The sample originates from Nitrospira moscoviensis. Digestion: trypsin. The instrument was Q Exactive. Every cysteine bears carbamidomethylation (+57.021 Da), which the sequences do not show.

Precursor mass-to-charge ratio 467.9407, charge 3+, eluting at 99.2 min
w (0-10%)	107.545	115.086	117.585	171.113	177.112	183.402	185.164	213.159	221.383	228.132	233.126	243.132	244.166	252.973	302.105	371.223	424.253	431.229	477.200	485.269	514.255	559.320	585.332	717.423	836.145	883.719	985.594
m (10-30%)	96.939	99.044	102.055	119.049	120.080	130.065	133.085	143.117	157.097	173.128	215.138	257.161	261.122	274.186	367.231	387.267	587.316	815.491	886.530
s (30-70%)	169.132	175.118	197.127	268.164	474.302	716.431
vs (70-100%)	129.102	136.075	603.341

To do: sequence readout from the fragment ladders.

For precursor m/z 467.9407 and charge 3+: neutral mass 1400.800 Da.

Series: y; read from: C-terminus; start: water plus a proton (19.018):
y1 175.118: +156.100 = R
y2 274.186: +99.068 = V
y3 387.267: +113.081 = L/I
y4 474.302: +87.035 = S
y5 603.341: +129.039 = E
y6 716.431: +113.090 = L/I
y7 815.491: +99.060 = V
y8 886.530: +71.039 = A
y9 985.594: +99.064 = V
The whole peptide (MH+) lies 416.21 above the last y ion, matching unidentified residues

b-ion ladder, read starting at the N-terminus, from a single proton (1.007):
b ion 157.097: +156.090 = a gap that could be R, or G + V
b ion 587.316: +430.219 = unidentified residues

b 157.097 plus y 985.594 differs from the neutral mass plus two protons by 260.12 = a gap that could be L/I + M(+15.99), or P + Y

Combined: (156.090 Da)(260.12 Da)VAVLESLVR. These steps give only the mass of each gap. L stands for leucine or isoleucine, which have the same mass.

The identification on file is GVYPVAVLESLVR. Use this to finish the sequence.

GV weighs 156.090, for the gap of 156.090.
YP weighs 260.116, for the gap of 260.12.
Total: 1400.803 Da calculated, 1400.800 Da from the precursor.

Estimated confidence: 99%
Annotated peaks: 136.075 Imm-Y | 129.102 a2 | 603.341 y5 | 474.302 y4 | 175.118 y1 | 169.132 int. PV-28 | 268.164 int. PVA | 716.431 y6 | 197.127 int. PV | 886.530 y8 | 274.186 y2 | 143.117 int. VA-28 | 157.097 b2 | 215.138 int. LE-28 | 102.055 Imm-E | 367.231 int. PVAV | 387.267 y3 | 815.491 y7 | 261.122 int. YP | 587.316 b6 | 257.161 y2-17 | 985.594 y9 | 171.113 int. VA | 233.126 int. YP-28 | 585.332 y5-18 | 213.159 int. VL | 559.320 a6 | 243.132 int. LE | 185.164 int. VL-28 | 431.229 int. YPVA